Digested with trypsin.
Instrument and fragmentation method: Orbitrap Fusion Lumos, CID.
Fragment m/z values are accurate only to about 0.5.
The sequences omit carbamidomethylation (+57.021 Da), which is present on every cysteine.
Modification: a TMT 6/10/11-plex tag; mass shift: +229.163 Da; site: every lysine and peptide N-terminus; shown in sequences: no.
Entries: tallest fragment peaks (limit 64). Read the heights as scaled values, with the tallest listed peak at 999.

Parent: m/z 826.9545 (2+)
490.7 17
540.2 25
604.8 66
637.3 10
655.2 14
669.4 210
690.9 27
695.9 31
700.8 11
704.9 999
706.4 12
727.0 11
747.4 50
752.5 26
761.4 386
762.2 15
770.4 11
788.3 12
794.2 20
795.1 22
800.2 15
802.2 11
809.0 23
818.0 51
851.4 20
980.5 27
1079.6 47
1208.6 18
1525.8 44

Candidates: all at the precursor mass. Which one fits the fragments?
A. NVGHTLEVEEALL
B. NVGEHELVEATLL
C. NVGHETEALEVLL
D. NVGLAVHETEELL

A (NVGHTLEVEEALL). A count of matched b and y ions gives 13 for A, 3 for B, 4 for C and 4 for D.

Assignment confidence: very high, 99%
Peak annotations: 851.4 b(6); 980.5 b(7); 1079.6 b(8); 540.2 b(8)^2; 1208.6 b(9); 604.8 b(9)^2; 669.4 b(10)^2; 704.9 b(11)^2; 761.4 b(12)^2; 818.0 precursor-18^2